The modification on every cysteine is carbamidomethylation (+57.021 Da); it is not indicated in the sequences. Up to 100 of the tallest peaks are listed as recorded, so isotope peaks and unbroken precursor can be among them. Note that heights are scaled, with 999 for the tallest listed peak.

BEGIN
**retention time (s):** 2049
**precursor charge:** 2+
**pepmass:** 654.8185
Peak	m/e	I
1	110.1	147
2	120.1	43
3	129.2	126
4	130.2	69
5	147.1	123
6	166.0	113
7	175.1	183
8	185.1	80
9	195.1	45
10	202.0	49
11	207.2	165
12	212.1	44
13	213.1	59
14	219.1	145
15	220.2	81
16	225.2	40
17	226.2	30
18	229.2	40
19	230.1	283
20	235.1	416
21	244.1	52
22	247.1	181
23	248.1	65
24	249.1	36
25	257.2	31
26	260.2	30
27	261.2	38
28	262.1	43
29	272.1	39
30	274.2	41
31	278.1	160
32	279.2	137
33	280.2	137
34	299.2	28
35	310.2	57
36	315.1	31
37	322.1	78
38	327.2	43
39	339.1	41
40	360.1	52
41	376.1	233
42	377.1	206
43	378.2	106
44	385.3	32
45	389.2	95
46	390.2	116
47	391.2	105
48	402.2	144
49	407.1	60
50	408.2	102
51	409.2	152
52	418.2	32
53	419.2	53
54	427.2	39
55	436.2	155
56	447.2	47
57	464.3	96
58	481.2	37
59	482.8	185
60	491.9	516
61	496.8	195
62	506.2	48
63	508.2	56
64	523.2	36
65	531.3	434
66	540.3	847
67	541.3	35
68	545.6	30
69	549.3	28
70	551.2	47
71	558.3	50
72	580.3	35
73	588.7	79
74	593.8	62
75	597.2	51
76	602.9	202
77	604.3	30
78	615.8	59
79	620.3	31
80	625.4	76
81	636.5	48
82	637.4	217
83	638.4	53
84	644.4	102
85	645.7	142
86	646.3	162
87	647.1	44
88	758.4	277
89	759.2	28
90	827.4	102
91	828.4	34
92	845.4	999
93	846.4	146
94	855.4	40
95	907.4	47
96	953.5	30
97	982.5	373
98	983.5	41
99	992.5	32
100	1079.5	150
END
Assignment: DNPHSNLEQVR
Reliability: secure
Runners-up: none found
Modified residues: none
Precursor error: +0.5 ppm
Intensity explained: 49%
Neutral mass: 1307.622 Da
Residues whose order the peaks leave open: D1-N2
What each peak is: y7 = 845.4 | y9++ = 540.3 | y8++ = 491.9 | y4 = 531.3 | y8 = 982.5 | b2 = 230.1 | y6 = 758.4 | y1 = 175.1 | a4 = 436.2 | y9 = 1079.5 | imm H = 110.1 | y7 isotope = 846.4 | y3 = 402.2 | prec-H2O++ = 645.7 | y7-H2O = 827.4 | y5 = 644.4 | b4 = 464.3 | b2-NH3 = 213.1 | b3-NH3 = 310.2 | a2 = 202.0 | b8 = 907.4 | b4-NH3 = 447.2 | b5 = 551.2 | b2-H2O = 212.1 | b3 = 327.2 | y8 isotope = 983.5 | y2 = 274.2 | a5 = 523.2 | y3-NH3 = 385.3 | y2-NH3 = 257.2 | y6 isotope = 759.2 | a3 = 299.2

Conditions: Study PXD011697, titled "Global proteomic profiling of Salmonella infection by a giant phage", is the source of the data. Derived from Salmonella phage SPN3US. Recorded for this sample: material: cells; medium: M9CA medium with glucose. Proteins were proteolysed with trypsin. Instrument | Orbitrap Fusion Lumos. Low-resolution MS/MS; allow 0.5 m/z on fragment masses.